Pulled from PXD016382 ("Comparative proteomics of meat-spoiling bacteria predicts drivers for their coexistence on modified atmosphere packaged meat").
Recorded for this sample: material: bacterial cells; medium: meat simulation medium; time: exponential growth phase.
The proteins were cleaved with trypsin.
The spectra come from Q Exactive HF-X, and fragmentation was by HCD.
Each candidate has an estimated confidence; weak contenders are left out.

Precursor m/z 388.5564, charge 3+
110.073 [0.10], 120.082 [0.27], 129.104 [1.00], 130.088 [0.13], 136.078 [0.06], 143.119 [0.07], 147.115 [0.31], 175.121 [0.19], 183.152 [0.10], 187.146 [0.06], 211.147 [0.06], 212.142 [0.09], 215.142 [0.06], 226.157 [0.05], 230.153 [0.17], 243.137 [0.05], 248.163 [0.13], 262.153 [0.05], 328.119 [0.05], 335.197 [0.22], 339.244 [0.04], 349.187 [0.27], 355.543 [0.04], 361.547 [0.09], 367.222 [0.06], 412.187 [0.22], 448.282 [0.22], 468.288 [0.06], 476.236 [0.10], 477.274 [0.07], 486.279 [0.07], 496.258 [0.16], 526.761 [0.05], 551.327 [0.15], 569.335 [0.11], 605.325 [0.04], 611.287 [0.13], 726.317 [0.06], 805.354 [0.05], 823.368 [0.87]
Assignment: KPLETM(+15.99)LSTK, 99%
Modified residues: oxidation on M6
Formula: C50H90N12O17S
Theoretical neutral mass: 1162.6268 Da
Backbone bonds with an ion: 8 of 9
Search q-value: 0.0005
Protein: VIT family protein (C122C_1393, A0A9Q3SWT4)
Residues: 132-141
Species: Leuconostoc gasicomitatum
Marked peaks:
- y1-H2O, 129.104
- y1-NH3, 130.088
- y1, 147.115
- b2, 226.157
- y2-H2O, 230.153
- y2, 248.163
- y3, 335.197
- b3, 339.244
- parent-CH4SO+++, 367.222
- y4, 448.282
- b4, 468.288
- b5-H2O, 551.327
- b5, 569.335
Probable second peptide in the scan: LTKPDDFSSR (3+, m/z 389.21): y1 175.121, b2 215.142, y2 262.153, y3 349.187, y4 496.258, y5 611.287, y6 726.317, y7 823.368